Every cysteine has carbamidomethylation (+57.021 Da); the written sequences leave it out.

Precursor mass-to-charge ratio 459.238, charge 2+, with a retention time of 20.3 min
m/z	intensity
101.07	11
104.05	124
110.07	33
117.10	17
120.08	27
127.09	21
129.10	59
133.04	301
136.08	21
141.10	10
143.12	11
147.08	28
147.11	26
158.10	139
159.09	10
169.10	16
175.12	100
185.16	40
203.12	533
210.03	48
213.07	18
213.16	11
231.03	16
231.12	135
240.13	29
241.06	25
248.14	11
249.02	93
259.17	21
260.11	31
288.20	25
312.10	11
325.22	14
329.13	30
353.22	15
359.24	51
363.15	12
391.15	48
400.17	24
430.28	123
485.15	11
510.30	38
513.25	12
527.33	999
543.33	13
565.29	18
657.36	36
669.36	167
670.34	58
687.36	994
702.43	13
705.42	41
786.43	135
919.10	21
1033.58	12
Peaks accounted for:
mz,ion
104.05,immonium M
133.04,immonium C(cam)
141.10,internal PA-CO
169.10,internal PA
175.12,y1
203.12,a2
231.12,b2
240.13,internal PAA
260.11,internal VC
288.20,y2
329.13,internal CPA
353.22,internal PAAL
359.24,y3
363.15,a3
391.15,b3
400.17,internal CPAA
430.28,y4
510.30,y5-NH3
527.33,y5
670.34,y6-NH3
687.36,y6
786.43,y7
Peptide: MVCPAALR
Confidence: firm, 99%
Other contenders: n/a
Mods: only the fixed ones | Matched intensity: 78% | Cleavages seen: 7 of 7 | Species: Acanthamoeba castellanii

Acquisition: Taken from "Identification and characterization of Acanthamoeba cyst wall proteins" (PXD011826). Organism: Acanthamoeba castellanii str. Neff. Sample details: strain: Neff; material: purified mature cyst walls. Proteolytic enzyme: trypsin.